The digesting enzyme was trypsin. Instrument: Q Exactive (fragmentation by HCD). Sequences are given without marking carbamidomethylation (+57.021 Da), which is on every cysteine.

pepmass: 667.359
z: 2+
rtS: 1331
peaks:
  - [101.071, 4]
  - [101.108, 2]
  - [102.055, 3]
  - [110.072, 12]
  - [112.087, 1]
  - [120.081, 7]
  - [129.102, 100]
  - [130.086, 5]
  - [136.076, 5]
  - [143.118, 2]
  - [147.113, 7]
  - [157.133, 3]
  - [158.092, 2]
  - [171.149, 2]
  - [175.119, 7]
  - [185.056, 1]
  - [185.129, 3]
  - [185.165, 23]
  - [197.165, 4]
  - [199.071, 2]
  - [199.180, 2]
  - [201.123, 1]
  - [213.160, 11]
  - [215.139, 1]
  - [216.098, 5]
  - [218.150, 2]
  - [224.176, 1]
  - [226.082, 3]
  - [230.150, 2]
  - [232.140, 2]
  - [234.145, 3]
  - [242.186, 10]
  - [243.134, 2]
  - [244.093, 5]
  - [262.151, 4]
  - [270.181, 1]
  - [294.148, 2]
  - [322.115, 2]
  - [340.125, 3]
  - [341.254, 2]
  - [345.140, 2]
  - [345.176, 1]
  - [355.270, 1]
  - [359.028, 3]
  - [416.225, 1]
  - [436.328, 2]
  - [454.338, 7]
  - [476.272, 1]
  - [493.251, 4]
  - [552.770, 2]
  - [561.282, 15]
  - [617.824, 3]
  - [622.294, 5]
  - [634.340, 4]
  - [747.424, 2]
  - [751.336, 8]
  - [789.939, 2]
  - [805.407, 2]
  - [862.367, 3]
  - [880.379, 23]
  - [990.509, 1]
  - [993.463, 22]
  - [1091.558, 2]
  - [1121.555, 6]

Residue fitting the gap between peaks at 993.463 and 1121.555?
For a gap of 128.092, the match is lysine (K), with residue mass 128.095.

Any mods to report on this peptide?
No, none to report.

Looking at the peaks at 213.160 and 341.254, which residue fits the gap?
A gap of 128.094 fits lysine (K), residue mass 128.095.

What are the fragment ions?
175.119 (y1 +R), 232.140 (y2 +G), 493.251 (y4 +NF), 622.294 (y5 +E), 751.336 (y6 +E), 880.379 (y7 +E), 993.463 (y8 +I), 1121.555 (y9 +K), 561.282 (y9++), 617.824 (y10++ +L), 213.160 (b2 +VL), 341.254 (b3 +K), 454.338 (b4 +I), 158.092 (y1-NH3), 862.367 (y7-H2O), 552.770 (y9-NH3++), 436.328 (b4-H2O), 185.165 (a2), 215.139 (IE-CO internal), 216.098 (EN-CO internal), 226.082 (EN-H2O internal), 242.186 (LK internal), 243.134 (IE internal), 244.093 (EN internal), 355.270 (LKI internal), 101.108 (imm. K), 102.055 (imm. E), 112.087 (imm. R-NH3), 120.081 (imm. F)

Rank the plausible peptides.
VLKIEEENFGR (very strong)

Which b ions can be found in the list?
b2, b3 and b4.

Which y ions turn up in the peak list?
y1, y2, y4, y5, y6, y7, y8, y9 and y10.

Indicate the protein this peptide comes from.
Alanine--tRNA ligase (alaS, B6ENH9), residues 357 to 367.

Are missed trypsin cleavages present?
missed=1; after K3.